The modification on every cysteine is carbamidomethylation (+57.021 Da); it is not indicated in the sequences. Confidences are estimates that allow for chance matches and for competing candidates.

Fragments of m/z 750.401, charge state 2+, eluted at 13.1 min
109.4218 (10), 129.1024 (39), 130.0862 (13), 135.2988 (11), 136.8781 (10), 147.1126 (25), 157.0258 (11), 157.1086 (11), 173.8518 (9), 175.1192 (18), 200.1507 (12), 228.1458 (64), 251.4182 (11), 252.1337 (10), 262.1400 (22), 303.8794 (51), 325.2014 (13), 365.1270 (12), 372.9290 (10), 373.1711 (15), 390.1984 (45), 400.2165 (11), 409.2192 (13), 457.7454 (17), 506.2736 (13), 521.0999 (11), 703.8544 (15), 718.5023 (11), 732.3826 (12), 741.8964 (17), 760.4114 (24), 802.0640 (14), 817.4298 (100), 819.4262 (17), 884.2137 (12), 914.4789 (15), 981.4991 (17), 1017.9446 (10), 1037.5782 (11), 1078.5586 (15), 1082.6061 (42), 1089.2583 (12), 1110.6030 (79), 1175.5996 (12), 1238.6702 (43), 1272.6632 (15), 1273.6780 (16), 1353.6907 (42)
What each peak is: b9 (817.4298); b12 (1110.6030); b2 (228.1458); y3 (390.1984); b13 (1238.6702); a12 (1082.6061); b14 (1353.6907); y1-H2O (129.1024); y1 (147.1126); b8 (760.4114); y2 (262.1400); b10^2 (457.7454); p-NH3^2 (741.8964); y10 (981.4991); y13 (1272.6632); y11 (1078.5586); b10 (914.4789); y3-NH3 (373.1711); y1-NH3 (130.0862); b3 (325.2014); b11^2 (506.2736); b9^2 (409.2192); y12 (1175.5996); a2 (200.1507); b9-H2O^2 (400.2165); internal PPG (252.1337)
Possible identities:
  RAPPPPGSGPPVQDK (prob. 0.99)
Molecular formula: C66H106N20O20
Theoretical neutral mass: 1498.7892 Da
Bond coverage: 11 of 14
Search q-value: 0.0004
Protein's organism: Homo sapiens
Order taken from the database: R1-A2, P6-S8

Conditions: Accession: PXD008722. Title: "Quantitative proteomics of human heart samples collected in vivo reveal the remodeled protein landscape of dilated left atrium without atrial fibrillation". This sample is of Homo sapiens origin. The sample: material: right atrium biopsy; clinical group: mitral valve regurgitation; fraction: 6. The peptides come from proteins digested with trypsin. Instrument used: Q Exactive. Fragmentation used: HCD.